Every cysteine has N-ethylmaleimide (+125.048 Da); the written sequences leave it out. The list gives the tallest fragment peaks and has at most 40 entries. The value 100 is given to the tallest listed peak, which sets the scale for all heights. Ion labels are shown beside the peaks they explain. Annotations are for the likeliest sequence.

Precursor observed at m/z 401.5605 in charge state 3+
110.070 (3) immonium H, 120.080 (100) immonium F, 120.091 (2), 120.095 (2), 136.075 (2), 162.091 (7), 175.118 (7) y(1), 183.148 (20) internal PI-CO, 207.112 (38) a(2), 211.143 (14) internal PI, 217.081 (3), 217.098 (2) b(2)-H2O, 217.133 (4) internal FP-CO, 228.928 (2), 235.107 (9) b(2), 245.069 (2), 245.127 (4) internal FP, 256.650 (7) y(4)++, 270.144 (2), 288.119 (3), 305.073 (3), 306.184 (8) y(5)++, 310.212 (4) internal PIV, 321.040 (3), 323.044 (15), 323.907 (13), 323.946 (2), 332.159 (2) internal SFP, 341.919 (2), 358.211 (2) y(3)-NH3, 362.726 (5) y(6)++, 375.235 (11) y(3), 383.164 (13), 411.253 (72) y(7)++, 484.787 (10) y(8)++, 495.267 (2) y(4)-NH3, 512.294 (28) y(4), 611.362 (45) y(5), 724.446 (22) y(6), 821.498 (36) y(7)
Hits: {"FSFPIVHSIR": "near certain, 99%"}
Modifications: none
Chemical formula: C58H87N15O13
Theoretical neutral mass: 1201.6608 Da
Mass error: -0.9 ppm
Backbone bonds with an ion: 7 of 9
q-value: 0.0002
Measured neutral mass: 1201.660 Da
Residues whose order the peaks leave open: F1-S2, S8-I9

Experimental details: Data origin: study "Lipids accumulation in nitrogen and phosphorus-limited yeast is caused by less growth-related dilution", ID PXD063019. The study covers Yarrowia lipolytica and Rhodotorula toruloides. Recorded for this sample: strain: IFO0880; material: cells; method: label-free data-dependent acquisition, Orbitrap Fusion Lumos. Digest: trypsin. Fragmentation | HCD.